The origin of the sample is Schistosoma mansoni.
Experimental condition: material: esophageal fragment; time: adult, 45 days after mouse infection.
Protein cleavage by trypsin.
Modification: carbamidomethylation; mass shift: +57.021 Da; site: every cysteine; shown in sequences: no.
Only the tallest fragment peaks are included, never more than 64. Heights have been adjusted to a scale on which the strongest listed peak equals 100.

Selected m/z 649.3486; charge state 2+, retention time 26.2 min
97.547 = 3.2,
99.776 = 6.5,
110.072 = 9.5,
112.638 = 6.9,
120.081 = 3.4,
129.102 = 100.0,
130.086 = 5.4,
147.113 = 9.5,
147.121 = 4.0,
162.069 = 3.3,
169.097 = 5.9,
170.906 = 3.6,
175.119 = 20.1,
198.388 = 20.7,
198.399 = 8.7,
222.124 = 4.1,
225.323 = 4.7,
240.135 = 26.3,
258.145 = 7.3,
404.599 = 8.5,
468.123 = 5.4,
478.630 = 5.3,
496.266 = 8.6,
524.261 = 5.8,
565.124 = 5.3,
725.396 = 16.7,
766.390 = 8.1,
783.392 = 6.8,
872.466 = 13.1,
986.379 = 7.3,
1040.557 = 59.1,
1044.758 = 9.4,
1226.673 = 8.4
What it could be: {"EKPAFAHELQK": 0.90}
Mods: none
Molecular formula: C59H92N16O17
Calculated monoisotopic mass: 1296.6826 Da
Error: +0.0 ppm
Bonds covered: 4 of 10
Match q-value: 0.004
Source protein: Cytochrome c oxidase polypeptide VIIc (A0A3Q0KU78)
Residues: 18-28
Taxon: Schistosoma mansoni
Observed mass: 1296.683 Da
Fragment matches: y1-18 at 129.102, y9 at 1040.557, b2-18 at 240.135, y6 at 725.396, y7 at 872.466, Imm-H at 110.072, y1 at 147.113, b2 at 258.145, internal PAFAH at 524.261, y1-17 at 130.086, Imm-F at 120.081